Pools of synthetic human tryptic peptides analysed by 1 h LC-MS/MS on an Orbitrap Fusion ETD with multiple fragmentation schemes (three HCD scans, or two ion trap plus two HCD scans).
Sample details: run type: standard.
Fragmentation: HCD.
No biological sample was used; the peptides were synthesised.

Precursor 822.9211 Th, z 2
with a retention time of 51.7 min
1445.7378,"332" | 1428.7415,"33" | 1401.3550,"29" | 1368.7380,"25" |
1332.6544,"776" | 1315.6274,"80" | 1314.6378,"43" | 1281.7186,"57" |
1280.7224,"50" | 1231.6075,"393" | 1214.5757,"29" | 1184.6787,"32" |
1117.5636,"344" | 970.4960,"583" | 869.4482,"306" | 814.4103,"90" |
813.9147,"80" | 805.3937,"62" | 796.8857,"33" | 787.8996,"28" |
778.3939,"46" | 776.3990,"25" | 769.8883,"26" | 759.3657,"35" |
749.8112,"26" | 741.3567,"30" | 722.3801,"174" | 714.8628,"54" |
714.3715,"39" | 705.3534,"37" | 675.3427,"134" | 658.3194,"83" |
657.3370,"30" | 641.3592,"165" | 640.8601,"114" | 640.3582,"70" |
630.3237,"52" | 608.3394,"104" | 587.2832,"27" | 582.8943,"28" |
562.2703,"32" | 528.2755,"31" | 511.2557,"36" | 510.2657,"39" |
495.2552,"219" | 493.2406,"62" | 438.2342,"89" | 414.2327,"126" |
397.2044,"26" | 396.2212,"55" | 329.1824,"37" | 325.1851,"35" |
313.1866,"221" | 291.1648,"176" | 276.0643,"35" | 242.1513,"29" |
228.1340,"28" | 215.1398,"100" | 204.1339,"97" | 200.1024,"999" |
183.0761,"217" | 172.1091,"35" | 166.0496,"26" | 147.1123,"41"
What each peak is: y_1+ +K at 147.1123; y_2+ +G at 204.1339; y_3+ +S at 291.1648; y_4+ +F at 438.2342; y_5+ +G at 495.2552; y_6+ +L at 608.3394; y_7+ +N at 722.3801; y_8+ +F at 869.4482; y_9+ +T at 970.4960; y_10+ +F at 1117.5636; y_11+ +N at 1231.6075; y_12+ +T at 1332.6544; y_13+ +I at 1445.7378; b_2+ +AQ at 200.1024; b_3+ +I at 313.1866; b_4+ +T at 414.2327; b_5+ +N at 528.2755; b_6+ +F at 675.3427; y_7-NH3+ at 705.3534; y_11-NH3+ at 1214.5757; y_12-H2O+ at 1314.6378; y_12-NH3+ at 1315.6274; y_13-H2O++ at 714.3715; y_13-NH3++ at 714.8628; y_14-H2O++ at 778.3939; b_2-NH3+ at 183.0761; b_4-H2O+ at 396.2212; b_4-NH3+ at 397.2044; b_5-H2O+ at 510.2657; b_6-H2O+ at 657.3370; b_6-NH3+ at 658.3194; b_7-NH3+ at 759.3657; a_2+ at 172.1091; precursor-H2O++ at 813.9147; precursor-NH3++ at 814.4103; int(IT) at 215.1398; int(NL) at 228.1340; int(QI) at 242.1513; int(ITN) at 329.1824
ID: AQITNFTFNLGFSGK, firm, 99%
Theoretical neutral mass: 1643.8308 Da; Precursor error: -1.9 ppm; Intensity explained: 85%; Bonds covered: 13 of 14; Measured neutral mass: 1643.828 Da; Residues the ladder does not order: A1-Q2